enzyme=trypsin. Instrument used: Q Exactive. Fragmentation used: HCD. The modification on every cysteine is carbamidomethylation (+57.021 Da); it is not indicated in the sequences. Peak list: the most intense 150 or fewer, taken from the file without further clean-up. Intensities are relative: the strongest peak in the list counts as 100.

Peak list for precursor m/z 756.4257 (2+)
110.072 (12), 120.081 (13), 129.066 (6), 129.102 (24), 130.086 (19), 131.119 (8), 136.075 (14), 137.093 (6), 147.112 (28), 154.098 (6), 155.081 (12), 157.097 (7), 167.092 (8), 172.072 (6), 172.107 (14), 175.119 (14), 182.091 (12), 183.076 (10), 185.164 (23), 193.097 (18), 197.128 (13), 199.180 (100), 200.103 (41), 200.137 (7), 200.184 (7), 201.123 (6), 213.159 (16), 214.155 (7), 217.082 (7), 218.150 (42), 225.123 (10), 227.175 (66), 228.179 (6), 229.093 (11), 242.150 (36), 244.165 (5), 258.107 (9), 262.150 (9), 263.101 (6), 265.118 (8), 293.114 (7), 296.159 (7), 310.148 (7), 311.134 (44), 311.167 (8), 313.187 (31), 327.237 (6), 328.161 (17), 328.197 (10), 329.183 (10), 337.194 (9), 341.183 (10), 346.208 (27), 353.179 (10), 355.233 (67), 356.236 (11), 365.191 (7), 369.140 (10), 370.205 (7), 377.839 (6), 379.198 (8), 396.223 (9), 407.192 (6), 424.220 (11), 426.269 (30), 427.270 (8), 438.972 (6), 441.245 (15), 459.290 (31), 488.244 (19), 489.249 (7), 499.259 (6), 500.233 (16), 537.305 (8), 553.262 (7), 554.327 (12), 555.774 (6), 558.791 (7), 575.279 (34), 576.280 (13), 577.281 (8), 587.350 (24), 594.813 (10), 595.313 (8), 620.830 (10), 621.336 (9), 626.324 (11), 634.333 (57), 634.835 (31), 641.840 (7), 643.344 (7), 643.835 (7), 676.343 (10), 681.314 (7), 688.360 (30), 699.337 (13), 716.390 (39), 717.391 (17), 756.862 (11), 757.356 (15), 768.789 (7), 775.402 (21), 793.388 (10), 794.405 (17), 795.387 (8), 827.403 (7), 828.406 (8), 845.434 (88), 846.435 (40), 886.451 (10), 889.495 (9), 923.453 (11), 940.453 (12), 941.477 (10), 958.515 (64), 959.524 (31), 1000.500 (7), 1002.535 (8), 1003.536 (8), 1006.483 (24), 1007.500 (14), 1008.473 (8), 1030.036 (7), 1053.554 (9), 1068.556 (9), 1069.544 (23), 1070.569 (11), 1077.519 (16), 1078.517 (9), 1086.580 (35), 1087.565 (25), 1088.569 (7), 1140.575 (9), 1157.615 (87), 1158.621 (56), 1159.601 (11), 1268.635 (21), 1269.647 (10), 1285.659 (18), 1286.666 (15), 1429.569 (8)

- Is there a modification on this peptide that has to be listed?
  None to report.

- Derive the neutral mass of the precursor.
  It is 1510.837 Da, since (m/z − 1.00728) × 2 gives that value.

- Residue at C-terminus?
  That is lysine (K).

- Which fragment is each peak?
  129.102  y1-H2O
130.086  y1-NH3
147.112  y1
172.107  QA-CO internal
199.180  a2
200.103  QA internal
200.137  y2-H2O
200.184  a2 M+1
201.123  y2-NH3
214.155  LQ-CO internal
218.150  y2
227.175  b2
228.179  b2 M+1
242.150  LQ internal
258.107  EQ internal
313.187  LQA internal
327.237  a3
328.161  QAQ internal
328.197  y3-H2O
329.183  y3-NH3
346.208  y3
355.233  b3
356.236  b3 M+1
370.205  QLQ internal
426.269  b4
427.270  b4 M+1
441.245  LQAQ internal
459.290  y4
500.233  QLEE internal
537.305  b5-NH3
554.327  b5
587.350  y5
634.333  y11-H2O^2
634.835  y11-H2O^2 M+1
643.344  y11^2
716.390  y6
717.391  y6 M+1
828.406  y7-NH3
845.434  y7
846.435  y7 M+1
958.515  y8
959.524  y8 M+1
1053.554  b9
1068.556  y9-H2O
1069.544  y9-NH3
1086.580  y9
1140.575  y10-NH3
1157.615  y10
1158.621  y10 M+1
1268.635  y11-NH3
1269.647  y11-NH3 M+1
1285.659  y11
1286.666  y11 M+1

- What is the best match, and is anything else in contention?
  LLQAQLEEQLQAK (prob. 99%)